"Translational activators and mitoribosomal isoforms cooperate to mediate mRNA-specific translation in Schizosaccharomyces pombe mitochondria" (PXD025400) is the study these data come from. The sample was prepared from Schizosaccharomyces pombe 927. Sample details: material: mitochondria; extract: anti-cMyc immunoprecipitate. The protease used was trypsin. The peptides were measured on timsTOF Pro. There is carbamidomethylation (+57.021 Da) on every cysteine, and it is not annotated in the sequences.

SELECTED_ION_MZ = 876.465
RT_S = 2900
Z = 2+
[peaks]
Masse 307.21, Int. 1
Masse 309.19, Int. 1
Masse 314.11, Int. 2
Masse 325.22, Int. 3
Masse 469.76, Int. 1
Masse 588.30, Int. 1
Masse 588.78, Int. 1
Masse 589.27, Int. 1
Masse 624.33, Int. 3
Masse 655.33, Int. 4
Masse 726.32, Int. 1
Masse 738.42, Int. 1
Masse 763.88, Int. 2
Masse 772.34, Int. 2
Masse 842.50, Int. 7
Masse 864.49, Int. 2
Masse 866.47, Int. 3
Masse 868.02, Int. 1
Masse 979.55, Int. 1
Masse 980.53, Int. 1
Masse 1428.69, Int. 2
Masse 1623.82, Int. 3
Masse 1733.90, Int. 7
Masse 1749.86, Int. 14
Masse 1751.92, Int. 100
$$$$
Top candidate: KPVPSDIEIANSQEPK [0.90]
Elemental formula: C76H126N20O27; Matched intensity: 70%; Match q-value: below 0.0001; Species: Schizosaccharomyces pombe; Precursor neutral mass: 1750.915 Da; Order not fixed by the main ion series: P2-V3, P4-D6, I7-E8, A10-N11, S12-K16
Annotation: 307.21 [b3-H2O], 325.22 [b3], 588.30 [y5], 624.33 [b6], 866.47 [b8], 979.55 [b9], 1623.82 [y15], 1751.92 [parent]